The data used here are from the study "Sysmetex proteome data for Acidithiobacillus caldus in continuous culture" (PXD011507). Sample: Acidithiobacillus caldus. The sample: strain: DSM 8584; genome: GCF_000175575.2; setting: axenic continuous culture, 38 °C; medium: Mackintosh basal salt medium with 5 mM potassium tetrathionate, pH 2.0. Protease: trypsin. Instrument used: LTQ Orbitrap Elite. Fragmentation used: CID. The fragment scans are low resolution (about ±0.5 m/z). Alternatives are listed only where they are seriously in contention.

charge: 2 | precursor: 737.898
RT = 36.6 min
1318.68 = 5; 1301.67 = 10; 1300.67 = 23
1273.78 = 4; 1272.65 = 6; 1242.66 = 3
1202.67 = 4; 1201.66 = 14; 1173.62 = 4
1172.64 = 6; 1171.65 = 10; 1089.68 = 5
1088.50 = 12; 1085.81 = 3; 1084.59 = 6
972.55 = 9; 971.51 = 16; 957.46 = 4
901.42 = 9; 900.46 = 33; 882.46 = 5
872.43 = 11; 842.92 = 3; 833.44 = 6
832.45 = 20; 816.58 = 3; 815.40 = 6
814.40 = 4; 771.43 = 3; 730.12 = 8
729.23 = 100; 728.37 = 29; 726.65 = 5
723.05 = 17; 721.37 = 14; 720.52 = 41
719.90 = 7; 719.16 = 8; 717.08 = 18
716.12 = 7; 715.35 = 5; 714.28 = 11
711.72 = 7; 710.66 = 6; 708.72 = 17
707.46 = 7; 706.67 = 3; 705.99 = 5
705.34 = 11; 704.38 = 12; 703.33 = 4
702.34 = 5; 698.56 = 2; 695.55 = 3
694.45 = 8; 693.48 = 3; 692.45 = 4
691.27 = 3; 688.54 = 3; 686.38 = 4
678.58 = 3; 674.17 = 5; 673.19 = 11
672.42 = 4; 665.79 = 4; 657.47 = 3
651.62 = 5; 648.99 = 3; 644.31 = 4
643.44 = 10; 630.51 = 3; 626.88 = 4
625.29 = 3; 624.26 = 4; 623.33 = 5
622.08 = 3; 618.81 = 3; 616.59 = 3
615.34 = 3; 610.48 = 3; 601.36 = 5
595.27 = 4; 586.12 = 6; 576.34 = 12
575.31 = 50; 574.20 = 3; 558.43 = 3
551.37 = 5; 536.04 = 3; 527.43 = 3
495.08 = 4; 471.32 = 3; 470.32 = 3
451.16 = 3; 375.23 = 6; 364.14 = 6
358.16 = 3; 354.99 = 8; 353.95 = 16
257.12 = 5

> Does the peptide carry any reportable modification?
No, none to report.

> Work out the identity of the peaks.
- precursor-H2O²⁺, 729.23
- y_5, 575.31
- b_9, 900.46
- b_13, 1300.67
- y_7, 832.45
- y_8-NH3, 971.51
- b_12, 1201.66
- b_11, 1088.50
- y_6, 704.38
- y_5 M+1, 576.34
- a_9, 872.43
- b_7, 643.44
- b_13 M+1, 1301.67
- y_10-NH3, 1171.65
- b_9 M+1, 901.42
- y_8-NH3 M+1, 972.55
- y_7 M+1, 833.44
- a_13, 1272.65
- y_9-NH3, 1084.59
- y_7-NH3, 815.40
- y_10-NH3 M+1, 1172.64
- y_2-NH3, 257.12
- b_9-H2O, 882.46
- b_11 M+1, 1089.68
- b_12 M+1, 1202.67
- b_7 M+1, 644.31
- y_6-H2O, 686.38
- y_7-H2O, 814.40
- b_10, 957.46
- b_8, 771.43
- y_11-NH3, 1242.66
- a_7, 615.34
- y_7-NH3 M+1, 816.58

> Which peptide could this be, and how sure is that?
GSAASLRQEGMIVR
Match confidence: 0.99

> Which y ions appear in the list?
y5, y6 and y7.

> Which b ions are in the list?
b7, b8, b9, b10, b11, b12 and b13.